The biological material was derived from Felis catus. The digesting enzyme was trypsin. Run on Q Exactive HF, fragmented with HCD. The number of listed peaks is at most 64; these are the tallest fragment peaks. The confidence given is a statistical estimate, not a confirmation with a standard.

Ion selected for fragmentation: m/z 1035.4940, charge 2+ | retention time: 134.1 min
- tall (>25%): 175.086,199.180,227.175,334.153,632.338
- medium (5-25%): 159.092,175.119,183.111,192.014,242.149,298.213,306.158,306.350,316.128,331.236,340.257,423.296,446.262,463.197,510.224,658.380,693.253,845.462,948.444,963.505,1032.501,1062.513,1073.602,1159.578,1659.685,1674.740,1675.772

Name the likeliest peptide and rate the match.
1) LLLAGYDDFNCNVWDALK | 99%

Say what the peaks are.
331.236 [y3]; 446.262 [y4]; 632.338 [y5]; 845.462 [y7]; 948.444 [y8]; 1062.513 [y9]; 1659.685 [y14]; 227.175 [b2]; 340.257 [b3]; 199.180 [a2]; 242.149 [internal-LAG]; 298.213 [internal-LLA]; 159.092 [imm. W]

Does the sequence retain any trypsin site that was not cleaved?
No missed sites.

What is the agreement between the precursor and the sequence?
Error -9.4 ppm vs. calculated m/z 1035.5037.

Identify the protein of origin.
G protein subunit beta 1 (GNB1, A0ABI8AFA2), residues 284 to 301.